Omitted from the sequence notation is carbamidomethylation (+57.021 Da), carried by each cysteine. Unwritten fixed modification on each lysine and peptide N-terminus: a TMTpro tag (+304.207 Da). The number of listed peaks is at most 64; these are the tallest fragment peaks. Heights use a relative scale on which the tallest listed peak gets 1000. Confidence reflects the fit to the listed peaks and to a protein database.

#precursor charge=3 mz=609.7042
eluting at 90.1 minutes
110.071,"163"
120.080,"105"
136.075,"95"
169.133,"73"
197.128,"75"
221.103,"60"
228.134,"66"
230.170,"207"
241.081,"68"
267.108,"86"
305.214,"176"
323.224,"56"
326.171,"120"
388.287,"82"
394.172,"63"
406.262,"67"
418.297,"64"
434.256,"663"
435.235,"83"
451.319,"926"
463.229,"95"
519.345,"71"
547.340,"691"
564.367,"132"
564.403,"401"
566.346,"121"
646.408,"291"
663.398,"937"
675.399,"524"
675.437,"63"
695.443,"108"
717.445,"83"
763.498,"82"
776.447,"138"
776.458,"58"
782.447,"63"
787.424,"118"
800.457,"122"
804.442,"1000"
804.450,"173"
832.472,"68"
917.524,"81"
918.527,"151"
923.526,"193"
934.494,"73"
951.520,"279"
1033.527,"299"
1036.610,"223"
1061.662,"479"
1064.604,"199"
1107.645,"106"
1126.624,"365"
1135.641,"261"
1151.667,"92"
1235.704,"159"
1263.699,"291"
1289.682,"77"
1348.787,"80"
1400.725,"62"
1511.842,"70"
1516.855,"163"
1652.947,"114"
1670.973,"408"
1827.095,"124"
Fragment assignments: 120.08 is Imm-F | 305.21 is tag ion | 451.32 is y(1) | 564.40 is y(2) | 675.44 is y(3)-NH3 | 763.50 is y(4) | 776.46 is a(4) | 787.42 is b(4)-NH3 | 804.45 is b(4) | 923.53 is a(5) | 934.49 is b(5)-NH3 | 951.52 is b(5) | 1036.61 is a(6) | 1064.60 is b(6) | 1107.65 is a(7) | 1135.64 is b(7) | 1235.70 is a(8) | 1263.70 is b(8) | 1348.79 is y(9)-H2O | 1827.10 is parent
Putative peptide: RDVEFLAQLK, probability 99%
Elemental formula: C71[13C]14H141N17[15N]4O22
Backbone bonds with an ion: 6 of 9
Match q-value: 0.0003
Order not shown by the fragments: R1-E4
Further peaks fit a co-eluting peptide: EIVADSDVMLK (3+, m/z 610.02): 547.34 is b(2) | 646.41 is b(3) | 695.44 is y(3) | 717.45 is b(4) | 832.47 is b(5)

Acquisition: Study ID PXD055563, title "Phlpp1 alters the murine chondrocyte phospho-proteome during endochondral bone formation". Origin (species): Mus musculus. Recorded for this sample: material: chondrocytes; extract: total protein (unenriched); fraction: 10. The protein sample was treated with trypsin for digestion. The instrument was Orbitrap Fusion Lumos.